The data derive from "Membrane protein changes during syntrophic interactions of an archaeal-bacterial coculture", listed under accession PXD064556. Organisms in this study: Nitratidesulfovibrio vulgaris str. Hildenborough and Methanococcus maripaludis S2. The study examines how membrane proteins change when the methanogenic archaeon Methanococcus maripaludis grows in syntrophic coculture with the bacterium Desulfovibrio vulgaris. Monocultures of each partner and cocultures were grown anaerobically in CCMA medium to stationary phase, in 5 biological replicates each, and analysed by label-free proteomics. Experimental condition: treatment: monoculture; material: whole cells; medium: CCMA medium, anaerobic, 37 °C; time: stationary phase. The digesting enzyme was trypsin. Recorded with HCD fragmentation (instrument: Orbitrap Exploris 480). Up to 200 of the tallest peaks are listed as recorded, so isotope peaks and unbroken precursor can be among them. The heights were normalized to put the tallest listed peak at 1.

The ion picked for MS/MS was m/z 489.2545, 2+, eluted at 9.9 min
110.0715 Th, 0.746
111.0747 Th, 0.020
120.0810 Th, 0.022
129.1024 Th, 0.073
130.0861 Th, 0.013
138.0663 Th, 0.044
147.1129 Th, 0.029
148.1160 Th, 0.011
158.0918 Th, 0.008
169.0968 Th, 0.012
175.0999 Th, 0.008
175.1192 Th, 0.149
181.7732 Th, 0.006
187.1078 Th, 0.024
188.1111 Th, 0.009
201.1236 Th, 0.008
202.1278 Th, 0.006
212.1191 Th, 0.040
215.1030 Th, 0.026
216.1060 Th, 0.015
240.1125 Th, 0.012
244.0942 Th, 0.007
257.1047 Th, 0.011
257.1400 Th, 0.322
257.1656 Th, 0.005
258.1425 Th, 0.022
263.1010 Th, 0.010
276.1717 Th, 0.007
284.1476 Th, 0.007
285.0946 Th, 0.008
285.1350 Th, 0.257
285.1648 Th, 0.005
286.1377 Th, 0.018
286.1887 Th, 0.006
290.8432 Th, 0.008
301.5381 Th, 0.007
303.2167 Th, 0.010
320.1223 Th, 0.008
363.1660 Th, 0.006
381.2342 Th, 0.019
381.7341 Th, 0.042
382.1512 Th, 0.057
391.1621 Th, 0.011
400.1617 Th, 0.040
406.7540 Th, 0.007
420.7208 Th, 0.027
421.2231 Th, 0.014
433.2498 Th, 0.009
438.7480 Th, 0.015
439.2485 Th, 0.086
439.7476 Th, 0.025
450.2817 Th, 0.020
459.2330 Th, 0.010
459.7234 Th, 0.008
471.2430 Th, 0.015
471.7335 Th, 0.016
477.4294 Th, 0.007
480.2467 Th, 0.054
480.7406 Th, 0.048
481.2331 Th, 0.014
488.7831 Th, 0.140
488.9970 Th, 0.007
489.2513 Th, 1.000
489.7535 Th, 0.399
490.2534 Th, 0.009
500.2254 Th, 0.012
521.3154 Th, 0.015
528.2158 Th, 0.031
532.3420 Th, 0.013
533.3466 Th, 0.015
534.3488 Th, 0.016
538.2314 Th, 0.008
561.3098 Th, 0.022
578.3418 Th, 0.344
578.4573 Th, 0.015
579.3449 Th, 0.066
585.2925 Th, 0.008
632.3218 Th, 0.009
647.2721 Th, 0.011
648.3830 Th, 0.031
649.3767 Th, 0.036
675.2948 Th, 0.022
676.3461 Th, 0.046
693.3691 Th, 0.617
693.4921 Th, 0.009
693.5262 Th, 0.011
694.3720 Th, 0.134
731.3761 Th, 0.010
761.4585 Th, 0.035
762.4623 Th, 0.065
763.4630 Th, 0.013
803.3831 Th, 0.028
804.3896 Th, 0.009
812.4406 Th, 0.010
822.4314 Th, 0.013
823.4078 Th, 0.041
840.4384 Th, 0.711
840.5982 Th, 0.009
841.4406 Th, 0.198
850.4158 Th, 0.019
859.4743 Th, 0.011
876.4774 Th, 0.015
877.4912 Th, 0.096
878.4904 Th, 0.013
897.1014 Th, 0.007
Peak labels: 110.07 (imm. H); 111.07 (imm. H+i); 120.08 (imm. F); 158.09 (y1-NH3); 175.12 (y1); 244.09 (int(DGA)); 257.14 (a2); 258.14 (a2+i); 263.10 (int(FD)); 276.17 (int(FK)); 285.14 (b2); 286.14 (b2+i); 286.19 (y2-NH3); 303.22 (y2); 320.12 (int(FDG)); 382.15 (b3-H2O); 391.16 (int(FDGA)); 400.16 (b3); 420.72 (y7(2+)); 421.22 (y7(2+)+i); 450.28 (y3); 480.25 (prec-H2O(2+)); 480.74 (prec-NH3(2+)); 489.25 (prec(2+)); 489.75 (prec(2+)+i); 490.25 (prec(2+)+2i); 500.23 (a5); 521.32 (y4); 528.22 (b5); 561.31 (y5-NH3); 578.34 (y5); 579.34 (y5+i); 675.29 (b6); 676.35 (y6-NH3); 693.37 (y6); 694.37 (y6+i); 803.38 (b7); 804.39 (b7+i); 822.43 (y7-H2O); 823.41 (y7-NH3); 840.44 (y7); 841.44 (y7+i)
Interpretation: HFDGAFKR (prob. 0.99)
Modified residues: none
Molecular formula: C45H64N14O11
Precursor mass error: +6.7 ppm
Source protein: CDC48 cell division cycle protein family member (MMP0176, Q6M0U2)
Protein positions: 741-748
Species: Methanococcus maripaludis